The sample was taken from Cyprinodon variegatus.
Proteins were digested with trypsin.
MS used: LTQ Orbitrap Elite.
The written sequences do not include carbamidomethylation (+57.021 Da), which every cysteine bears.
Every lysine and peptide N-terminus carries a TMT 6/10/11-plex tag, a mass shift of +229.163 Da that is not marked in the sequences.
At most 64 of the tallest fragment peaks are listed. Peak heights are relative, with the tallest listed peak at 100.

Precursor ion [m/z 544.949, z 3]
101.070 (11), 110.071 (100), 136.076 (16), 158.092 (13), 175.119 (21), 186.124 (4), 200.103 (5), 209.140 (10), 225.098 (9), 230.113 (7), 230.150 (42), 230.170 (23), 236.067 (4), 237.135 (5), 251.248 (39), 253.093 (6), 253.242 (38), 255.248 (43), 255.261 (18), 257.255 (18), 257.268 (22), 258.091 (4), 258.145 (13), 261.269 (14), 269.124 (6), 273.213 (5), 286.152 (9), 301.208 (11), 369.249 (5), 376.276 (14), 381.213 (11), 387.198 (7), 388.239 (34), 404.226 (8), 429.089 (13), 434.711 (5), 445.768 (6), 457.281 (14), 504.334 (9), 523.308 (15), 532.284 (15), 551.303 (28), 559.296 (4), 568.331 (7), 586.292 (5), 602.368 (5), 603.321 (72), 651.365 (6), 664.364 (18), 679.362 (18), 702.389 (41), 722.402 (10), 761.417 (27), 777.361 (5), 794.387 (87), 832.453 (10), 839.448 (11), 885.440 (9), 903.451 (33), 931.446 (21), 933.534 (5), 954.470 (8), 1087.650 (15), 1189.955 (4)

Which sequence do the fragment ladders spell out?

The 3+ precursor ion, m/z 544.949, has neutral mass 1631.825 Da.

y series, read from the C-terminus, starting from water plus a proton (19.018):
y1 175.119: +156.101 = R
y3 404.226: +229.107 = a mass that would fit Q + T
y4 532.284: +128.058 = Q
y5 603.321: +71.037 = A
y6 702.389: +99.068 = V
y7 839.448: +137.059 = H
y8 954.470: +115.022 = D
Whole peptide (MH+) minus the last y ion: 678.36 = an unread stretch

Here is the b series, read from the N-terminus and starting from a proton (1.007):
b1 301.208: +300.201 = A with the terminal +229.16
b2 388.239: +87.031 = S
b3 551.303: +163.064 = Y
b4 679.362: +128.059 = Q
b5 794.387: +115.025 = D
b6 931.446: +137.059 = H

So far the sequence reads ASYQDHVAQ<229.107>R, with masses in place of the unread parts.

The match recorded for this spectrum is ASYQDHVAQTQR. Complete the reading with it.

The gap of 229.107 is TQ, calculated 229.106.
The whole peptide comes to 1631.822 Da, against 1631.825 measured.

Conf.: 99%
Labelled peaks:
101.070  imm(Q)
110.071  imm(H)
136.076  imm(Y)
158.092  y(1)-NH3
175.119  y(1)
200.103  int AQ
209.140  int HV-CO
225.098  int DH-CO
230.113  int QT
230.170  cleaved tag
237.135  int HV
253.093  int DH
273.213  a(1)
286.152  y(2)-NH3
301.208  b(1)
387.198  y(3)-NH3
388.239  b(2)
404.226  y(3)
523.308  a(3)
532.284  y(4)
551.303  b(3)
586.292  y(5)-NH3
603.321  y(5)
651.365  a(4)
679.362  b(4)
702.389  y(6)
777.361  b(5)-NH3
794.387  b(5)
839.448  y(7)
903.451  a(6)
931.446  b(6)
954.470  y(8)